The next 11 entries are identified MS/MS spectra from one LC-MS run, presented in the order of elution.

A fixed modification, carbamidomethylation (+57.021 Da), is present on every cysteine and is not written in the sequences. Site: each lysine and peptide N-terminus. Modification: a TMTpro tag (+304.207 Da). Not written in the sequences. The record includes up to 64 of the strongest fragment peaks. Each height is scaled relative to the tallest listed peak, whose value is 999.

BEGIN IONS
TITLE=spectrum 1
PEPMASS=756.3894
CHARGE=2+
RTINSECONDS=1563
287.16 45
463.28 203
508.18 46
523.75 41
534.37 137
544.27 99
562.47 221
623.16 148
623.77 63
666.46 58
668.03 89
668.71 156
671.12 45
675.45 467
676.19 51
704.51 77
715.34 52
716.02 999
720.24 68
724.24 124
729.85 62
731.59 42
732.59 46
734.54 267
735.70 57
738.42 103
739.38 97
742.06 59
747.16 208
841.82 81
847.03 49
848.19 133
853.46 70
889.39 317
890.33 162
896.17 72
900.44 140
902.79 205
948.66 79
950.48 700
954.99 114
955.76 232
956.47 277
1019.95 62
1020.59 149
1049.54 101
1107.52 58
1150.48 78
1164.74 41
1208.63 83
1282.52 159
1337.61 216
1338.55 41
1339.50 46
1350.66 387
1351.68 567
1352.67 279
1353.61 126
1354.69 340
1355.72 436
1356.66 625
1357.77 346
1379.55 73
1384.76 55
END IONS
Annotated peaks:
y2-NH3	287.16
b2	463.28
a3	534.37
b3-H2O	544.27
b3	562.47
y5	623.16
a5	732.59
parent-H2O++	747.16
y7	853.46
b6	889.39
b6 iso1	890.33
y8	950.48
b7	1020.59
y9	1049.54
b8	1107.52
y10	1150.48
b9	1208.63
b10	1337.61
b10 iso1	1338.55
Top hit: GTVPTEMSTER - secure

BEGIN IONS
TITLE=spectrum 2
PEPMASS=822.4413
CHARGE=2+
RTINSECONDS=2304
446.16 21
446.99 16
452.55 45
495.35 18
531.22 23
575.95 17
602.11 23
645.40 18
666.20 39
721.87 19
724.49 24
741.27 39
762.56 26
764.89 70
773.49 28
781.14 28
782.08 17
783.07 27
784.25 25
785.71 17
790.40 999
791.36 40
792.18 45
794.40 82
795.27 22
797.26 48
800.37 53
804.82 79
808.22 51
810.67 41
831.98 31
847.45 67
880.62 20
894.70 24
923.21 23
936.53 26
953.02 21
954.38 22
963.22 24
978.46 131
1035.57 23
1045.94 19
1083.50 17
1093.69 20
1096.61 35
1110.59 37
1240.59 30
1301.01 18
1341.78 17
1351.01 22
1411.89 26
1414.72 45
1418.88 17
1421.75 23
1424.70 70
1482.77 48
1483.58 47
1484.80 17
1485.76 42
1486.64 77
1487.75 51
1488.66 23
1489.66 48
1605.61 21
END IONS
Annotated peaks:
b3	666.20
b4	797.26
y5	847.45
y6	978.46
Top hit: M[Oxidation]VDMPANNK - probable

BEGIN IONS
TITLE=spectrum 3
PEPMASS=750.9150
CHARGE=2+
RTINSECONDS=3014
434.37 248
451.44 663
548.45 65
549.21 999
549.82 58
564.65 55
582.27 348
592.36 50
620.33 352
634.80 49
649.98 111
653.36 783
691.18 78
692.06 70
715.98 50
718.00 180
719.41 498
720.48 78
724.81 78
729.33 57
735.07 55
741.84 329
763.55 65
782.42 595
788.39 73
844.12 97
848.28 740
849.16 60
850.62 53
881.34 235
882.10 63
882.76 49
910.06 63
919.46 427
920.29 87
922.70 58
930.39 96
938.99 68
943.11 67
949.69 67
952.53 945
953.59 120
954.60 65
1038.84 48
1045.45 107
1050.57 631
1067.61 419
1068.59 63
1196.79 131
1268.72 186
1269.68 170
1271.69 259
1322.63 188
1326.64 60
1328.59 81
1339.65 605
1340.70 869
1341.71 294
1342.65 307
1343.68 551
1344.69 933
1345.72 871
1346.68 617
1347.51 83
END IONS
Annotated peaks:
b1 or y1-NH3	434.37
y1	451.44
b2	549.21
y2	582.27
a3	592.36
b3	620.33
y3	653.36
b4	719.41
b4 iso1	720.48
parent-H2O++	741.84
y4	782.42
b5	848.28
b5 iso1	849.16
y5	881.34
b6	919.46
b6 iso1	920.29
y6	952.53
y6 iso1	953.59
b7	1050.57
y7	1067.61
y7 iso1	1068.59
Top hit: EDAVEAMK - secure

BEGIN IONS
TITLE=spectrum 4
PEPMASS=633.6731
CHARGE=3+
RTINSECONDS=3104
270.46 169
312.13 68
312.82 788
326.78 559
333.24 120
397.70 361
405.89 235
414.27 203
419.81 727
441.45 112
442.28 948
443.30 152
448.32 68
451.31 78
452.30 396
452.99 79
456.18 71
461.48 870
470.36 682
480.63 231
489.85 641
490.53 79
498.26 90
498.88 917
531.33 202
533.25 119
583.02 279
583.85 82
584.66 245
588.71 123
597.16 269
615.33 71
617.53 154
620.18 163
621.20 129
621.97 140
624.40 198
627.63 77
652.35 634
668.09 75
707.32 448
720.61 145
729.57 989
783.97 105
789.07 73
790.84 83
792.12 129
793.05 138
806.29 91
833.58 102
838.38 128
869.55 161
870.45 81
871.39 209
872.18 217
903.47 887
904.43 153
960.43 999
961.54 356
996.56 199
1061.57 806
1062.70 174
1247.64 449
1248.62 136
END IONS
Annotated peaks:
b2++	270.46
b3++	326.78
y3	333.24
a1	414.27
b4++	419.81
b1	442.28
b1 iso1	443.30
y9++	452.30
b5++	470.36
y10++	480.63
b6++	498.88
y11++	531.33
y5	533.25
b8++	597.16
y12-H2O++	615.33
y6	620.18
a3 or y12++	624.40
parent-H2O+++	627.63
b3	652.35
y7	707.32
y14-H2O++	720.61
y14++	729.57
b12++	783.97
y8	806.29
b4	838.38
y9	903.47
y9 iso1	904.43
y10	960.43
y10 iso1	961.54
b6	996.56
y11	1061.57
y11 iso1	1062.70
y12	1247.64
y12 iso1	1248.62
Top hit: HPLWTGPVSSAEGTR - secure

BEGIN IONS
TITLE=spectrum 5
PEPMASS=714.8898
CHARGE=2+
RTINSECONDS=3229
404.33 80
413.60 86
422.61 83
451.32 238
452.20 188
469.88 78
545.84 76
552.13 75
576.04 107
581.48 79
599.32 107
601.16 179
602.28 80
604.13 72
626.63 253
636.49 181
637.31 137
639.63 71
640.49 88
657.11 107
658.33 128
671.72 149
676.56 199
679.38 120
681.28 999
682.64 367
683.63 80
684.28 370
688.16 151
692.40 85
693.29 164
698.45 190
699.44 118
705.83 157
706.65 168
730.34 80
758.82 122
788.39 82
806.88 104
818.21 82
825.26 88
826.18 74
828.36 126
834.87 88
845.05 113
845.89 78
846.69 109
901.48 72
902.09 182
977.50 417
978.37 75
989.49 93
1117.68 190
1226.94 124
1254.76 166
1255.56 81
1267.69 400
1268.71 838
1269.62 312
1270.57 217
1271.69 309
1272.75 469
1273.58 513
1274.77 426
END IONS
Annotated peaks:
b2-H2O	581.48
b2	599.32
b3	698.45
parent-H2O++	705.83
y7	977.50
y7 iso1	978.37
b5	989.49
b6	1117.68
b7	1254.76
Top hit: FFVQYQHR - probable

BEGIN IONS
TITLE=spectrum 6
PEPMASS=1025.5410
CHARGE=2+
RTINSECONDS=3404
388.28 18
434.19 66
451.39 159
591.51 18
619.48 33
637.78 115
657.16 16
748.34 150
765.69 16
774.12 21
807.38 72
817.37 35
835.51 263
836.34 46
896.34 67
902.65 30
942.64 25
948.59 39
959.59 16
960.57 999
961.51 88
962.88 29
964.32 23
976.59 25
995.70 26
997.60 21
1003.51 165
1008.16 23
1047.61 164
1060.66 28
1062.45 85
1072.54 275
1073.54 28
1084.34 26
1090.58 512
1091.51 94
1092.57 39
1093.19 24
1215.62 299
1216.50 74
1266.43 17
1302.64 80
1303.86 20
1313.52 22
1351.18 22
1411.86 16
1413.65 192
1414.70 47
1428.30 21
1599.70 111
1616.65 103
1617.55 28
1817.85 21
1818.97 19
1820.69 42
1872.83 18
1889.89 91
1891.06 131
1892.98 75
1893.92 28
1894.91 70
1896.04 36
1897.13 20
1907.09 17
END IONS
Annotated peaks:
y1	451.39
b4	748.34
a5	807.38
b5-H2O	817.37
b5	835.51
b5 iso1	836.34
y5-H2O	942.64
y5	960.57
y5 iso1	961.51
b7	1003.51
y6	1047.61
a8	1062.45
b8-H2O	1072.54
b8	1090.58
b8 iso1	1091.51
y8	1215.62
y8 iso1	1216.50
y9	1302.64
b11	1413.65
b12	1599.70
y12	1616.65
y12 iso1	1617.55
Top hit: EGQESPASPPEWK - secure

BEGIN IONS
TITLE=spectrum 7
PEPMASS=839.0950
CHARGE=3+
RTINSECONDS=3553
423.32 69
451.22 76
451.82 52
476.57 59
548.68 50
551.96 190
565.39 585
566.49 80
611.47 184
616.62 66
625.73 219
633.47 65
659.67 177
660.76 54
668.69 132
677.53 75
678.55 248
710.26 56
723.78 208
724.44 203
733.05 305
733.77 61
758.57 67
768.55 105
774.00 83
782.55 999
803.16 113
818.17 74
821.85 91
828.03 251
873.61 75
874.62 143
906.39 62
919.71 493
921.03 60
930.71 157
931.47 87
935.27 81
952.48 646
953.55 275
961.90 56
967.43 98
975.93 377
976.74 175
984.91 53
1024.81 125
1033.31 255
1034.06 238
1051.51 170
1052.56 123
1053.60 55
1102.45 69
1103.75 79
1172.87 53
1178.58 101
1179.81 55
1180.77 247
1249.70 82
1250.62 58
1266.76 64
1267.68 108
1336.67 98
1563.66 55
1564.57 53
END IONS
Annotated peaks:
b5++	423.32
y1	451.22
b7++	551.96
y2	565.39
y2 iso1	566.49
b9++	668.69
y3	678.55
b10-H2O++	723.78
b10++	733.05
b4	758.57
b11++	782.55
b13++	919.71
y5	952.48
y5 iso1	953.55
b14-NH3++ or b14-H2O++	967.43
b14++	975.93
b15++	1033.31
y6	1051.51
y6 iso1	1052.56
b7	1102.45
b8	1249.70
b8 iso1	1250.62
y8	1266.76
b9	1336.67
b11	1563.66
b11 iso1	1564.57
Top hit: GQHMSEQFSQVNCLNK - secure

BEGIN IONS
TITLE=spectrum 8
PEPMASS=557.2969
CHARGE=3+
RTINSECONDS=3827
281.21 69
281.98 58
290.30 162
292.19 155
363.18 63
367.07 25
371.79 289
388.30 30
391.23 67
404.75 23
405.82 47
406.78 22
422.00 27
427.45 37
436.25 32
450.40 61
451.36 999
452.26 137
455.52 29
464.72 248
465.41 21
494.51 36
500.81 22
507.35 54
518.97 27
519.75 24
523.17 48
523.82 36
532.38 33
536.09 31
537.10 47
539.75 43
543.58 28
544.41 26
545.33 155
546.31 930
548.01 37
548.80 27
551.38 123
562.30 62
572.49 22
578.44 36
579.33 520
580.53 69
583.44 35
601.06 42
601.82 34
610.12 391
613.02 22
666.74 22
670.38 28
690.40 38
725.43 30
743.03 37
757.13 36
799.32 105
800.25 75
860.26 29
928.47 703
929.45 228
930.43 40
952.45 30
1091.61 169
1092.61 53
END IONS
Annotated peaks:
y2++	290.30
b2++	292.19
y3++	371.79
y1	451.36
y1 iso1	452.26
b5++	464.72
y5++	500.81
b6++	546.31
parent-H2O+++	551.38
y2	579.33
y2 iso1	580.53
b2	583.44
b7++	610.12
b3	670.38
b4	799.32
b5	928.47
b5 iso1	929.45
b6	1091.61
b6 iso1	1092.61
Top hit: MFSEEYQK - secure

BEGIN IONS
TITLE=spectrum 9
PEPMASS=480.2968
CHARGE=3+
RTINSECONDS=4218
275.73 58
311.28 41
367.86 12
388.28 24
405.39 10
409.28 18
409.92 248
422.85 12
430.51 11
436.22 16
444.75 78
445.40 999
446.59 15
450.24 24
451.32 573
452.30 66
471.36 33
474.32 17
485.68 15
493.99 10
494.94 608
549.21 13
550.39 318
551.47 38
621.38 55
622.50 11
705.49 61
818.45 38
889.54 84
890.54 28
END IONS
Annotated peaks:
y2++	275.73
y3++	311.28
b5++	409.92
b6++	445.40
y1	451.32
y1 iso1	452.30
b7++	494.94
y2	550.39
y2 iso1	551.47
y3	621.38
y3 iso1	622.50
b4	705.49
b5	818.45
b6	889.54
b6 iso1	890.54
Top hit: ADVDLAVK - secure

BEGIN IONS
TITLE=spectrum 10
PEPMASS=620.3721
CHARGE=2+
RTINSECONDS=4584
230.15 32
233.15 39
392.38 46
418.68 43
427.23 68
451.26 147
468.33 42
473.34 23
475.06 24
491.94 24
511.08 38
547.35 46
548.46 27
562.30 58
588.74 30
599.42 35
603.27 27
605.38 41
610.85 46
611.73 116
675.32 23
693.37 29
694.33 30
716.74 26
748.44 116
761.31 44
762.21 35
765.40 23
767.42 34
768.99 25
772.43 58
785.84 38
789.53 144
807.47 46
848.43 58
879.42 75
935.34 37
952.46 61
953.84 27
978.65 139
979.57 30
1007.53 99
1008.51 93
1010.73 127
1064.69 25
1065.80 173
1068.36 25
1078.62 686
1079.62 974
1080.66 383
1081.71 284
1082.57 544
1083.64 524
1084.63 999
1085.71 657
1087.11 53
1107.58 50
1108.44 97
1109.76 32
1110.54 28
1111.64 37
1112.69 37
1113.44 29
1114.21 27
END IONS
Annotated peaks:
y3	451.26
b3	562.30
b4	675.32
y6-NH3	748.44
y6	765.40
b5-NH3	772.43
b5	789.53
b6	952.46
b7	1065.80
Top hit: GLSLNYIR - probable

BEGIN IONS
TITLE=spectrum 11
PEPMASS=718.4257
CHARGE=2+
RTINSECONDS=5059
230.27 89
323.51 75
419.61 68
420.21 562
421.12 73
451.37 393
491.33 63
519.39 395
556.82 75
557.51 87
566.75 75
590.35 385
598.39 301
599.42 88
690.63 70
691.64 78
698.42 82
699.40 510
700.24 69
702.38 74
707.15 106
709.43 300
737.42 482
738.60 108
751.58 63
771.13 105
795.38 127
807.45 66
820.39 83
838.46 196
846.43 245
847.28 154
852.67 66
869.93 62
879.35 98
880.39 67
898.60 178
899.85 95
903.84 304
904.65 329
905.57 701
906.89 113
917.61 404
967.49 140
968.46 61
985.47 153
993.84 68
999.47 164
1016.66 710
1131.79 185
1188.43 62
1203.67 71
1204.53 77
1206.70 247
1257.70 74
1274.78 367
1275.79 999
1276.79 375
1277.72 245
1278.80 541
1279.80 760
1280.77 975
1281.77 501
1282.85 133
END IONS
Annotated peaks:
b1	420.21
b1 iso1	421.12
y1	451.37
a2	491.33
b2	519.39
b3	590.35
y2	598.39
y2 iso1	599.42
y3	699.40
y3 iso1	700.24
parent-H2O++	709.43
b4	737.42
b4 iso1	738.60
b5-H2O	820.39
b5	838.46
y4	846.43
y4 iso1	847.28
y5	917.61
b6-H2O	967.49
b6-H2O iso1	968.46
b6	985.47
y6	1016.66
Top hit: DVAFTFK - secure

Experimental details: Species: Mus musculus. A TMTpro 16-plex reference sample built from liver proteomes of eight genetically divergent mouse strains serves as a standard to measure reporter-ion interference, using peptides carrying strain-specific missense variants. The same mixed standard was injected in triplicate with three acquisition methods (high-resolution MS2, SPS-MS3, real-time-search MS3), each with and without FAIMS ion mobility. Protease used: trypsin. Setup: Orbitrap Eclipse, CID. Expect fragment mass errors of up to 0.5 m/z.